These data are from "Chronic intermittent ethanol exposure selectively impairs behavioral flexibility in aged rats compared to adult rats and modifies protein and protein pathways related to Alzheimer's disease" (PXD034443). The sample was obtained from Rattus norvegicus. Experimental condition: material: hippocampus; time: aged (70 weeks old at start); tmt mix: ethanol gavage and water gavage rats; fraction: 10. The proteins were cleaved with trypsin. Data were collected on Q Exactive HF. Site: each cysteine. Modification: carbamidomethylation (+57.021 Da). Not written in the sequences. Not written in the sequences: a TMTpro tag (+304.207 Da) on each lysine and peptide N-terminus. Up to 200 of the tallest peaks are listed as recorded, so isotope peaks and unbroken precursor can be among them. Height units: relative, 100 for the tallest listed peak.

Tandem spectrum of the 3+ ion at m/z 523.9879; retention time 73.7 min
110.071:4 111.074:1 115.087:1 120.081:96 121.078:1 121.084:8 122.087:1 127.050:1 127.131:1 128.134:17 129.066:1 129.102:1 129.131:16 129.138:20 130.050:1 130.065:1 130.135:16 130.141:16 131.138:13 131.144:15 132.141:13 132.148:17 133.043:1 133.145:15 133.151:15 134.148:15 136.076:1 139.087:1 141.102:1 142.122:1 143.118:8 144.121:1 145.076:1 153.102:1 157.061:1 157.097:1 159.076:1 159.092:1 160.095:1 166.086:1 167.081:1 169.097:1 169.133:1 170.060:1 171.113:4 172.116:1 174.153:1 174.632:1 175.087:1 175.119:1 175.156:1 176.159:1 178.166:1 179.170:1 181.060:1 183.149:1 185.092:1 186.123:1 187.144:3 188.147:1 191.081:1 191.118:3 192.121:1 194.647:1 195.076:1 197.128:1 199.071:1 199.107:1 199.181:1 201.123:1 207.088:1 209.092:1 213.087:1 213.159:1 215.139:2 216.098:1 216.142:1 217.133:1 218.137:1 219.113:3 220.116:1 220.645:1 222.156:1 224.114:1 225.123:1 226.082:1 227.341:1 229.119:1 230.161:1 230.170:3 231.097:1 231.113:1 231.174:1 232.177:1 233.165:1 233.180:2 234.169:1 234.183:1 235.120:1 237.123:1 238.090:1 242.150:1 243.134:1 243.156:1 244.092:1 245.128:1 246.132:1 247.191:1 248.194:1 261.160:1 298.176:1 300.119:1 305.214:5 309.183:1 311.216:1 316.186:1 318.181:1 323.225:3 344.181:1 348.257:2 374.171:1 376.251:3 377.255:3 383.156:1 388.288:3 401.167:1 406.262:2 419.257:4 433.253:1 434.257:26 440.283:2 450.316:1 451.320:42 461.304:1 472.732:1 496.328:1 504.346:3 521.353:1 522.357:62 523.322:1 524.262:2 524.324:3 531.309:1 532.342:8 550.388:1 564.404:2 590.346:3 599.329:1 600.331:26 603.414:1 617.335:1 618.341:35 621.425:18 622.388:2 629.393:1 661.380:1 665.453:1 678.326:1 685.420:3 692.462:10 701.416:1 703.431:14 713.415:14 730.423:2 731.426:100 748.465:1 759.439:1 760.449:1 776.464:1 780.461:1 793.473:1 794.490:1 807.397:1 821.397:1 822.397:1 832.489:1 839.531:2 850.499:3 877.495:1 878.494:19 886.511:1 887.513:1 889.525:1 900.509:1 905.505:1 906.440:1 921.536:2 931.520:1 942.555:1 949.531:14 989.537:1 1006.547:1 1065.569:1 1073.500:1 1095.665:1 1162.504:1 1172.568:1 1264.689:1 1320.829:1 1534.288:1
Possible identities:
#1 EPSLFAVAK: confident, 99%
PTMs: only the fixed ones; Elemental formula: C61[13C]14H122N12[15N]4O19; Monoisotopic mass: 1568.9423 Da; Cleavages seen: 8 of 8; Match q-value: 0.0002; Neutral mass: 1568.942 Da
Ions assigned:
- b4, 731.426
- imm(F), 120.081
- y2, 522.357
- y1, 451.320
- b3, 618.341
- b3-H2O, 600.331
- b1, 434.257
- reporter ion, 129.138
- b5, 878.494
- y3, 621.425
- reporter ion, 132.148
- reporter ion, 128.134
- reporter ion, 130.135
- reporter ion, 129.131
- reporter ion, 130.141
- reporter ion, 134.148
- reporter ion, 133.145
- reporter ion, 131.144
- reporter ion, 133.151
- b4-H2O, 713.415
- a4, 703.431
- b6, 949.531
- reporter ion, 131.138
- reporter ion, 132.141
- y4, 692.462
- imm(F)+i, 121.084
- internal AV-CO, 143.118
- cleaved tag, 305.214
- internal AV, 171.113
- a5, 850.499
- a3, 590.346
- internal FA, 219.113
- internal FA-CO, 191.118
- y2-H2O, 504.346
- a6, 921.536
- a1, 406.262
- y5, 839.531
- internal PS-H2O, 167.081
- internal LF-CO, 233.165
- internal LF, 261.160
- b2, 531.309
- internal AV-CO+i, 144.121
- internal PSL, 298.176
- internal PS, 185.092
- internal FAV, 318.181
- y3^2, 311.216
- internal FA+i, 220.116
- b6-H2O, 931.520
- y3-H2O, 603.414
- internal FA-CO+i, 192.121
- internal AVA, 242.150
- internal AV+i, 172.116
- internal PS-CO, 157.097
- internal SL, 201.123
- imm(F)+2i, 122.087
- internal LF-CO+i, 234.169
- reporter ion, 127.131